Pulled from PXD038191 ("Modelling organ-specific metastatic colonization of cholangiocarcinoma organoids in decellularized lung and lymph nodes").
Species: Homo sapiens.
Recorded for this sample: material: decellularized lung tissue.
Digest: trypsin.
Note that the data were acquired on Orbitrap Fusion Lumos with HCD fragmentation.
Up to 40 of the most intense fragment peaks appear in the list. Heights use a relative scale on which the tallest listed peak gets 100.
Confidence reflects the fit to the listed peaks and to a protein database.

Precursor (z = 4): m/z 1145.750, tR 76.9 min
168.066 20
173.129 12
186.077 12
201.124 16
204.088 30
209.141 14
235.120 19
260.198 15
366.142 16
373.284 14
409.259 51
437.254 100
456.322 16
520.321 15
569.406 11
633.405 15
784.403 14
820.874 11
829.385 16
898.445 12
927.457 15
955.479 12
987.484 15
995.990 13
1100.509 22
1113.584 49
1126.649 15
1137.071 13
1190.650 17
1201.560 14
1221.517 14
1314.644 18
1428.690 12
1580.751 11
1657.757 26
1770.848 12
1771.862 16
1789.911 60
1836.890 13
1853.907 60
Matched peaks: -
Leading candidate: no reliable match
Precursor neutral mass: 4578.971 Da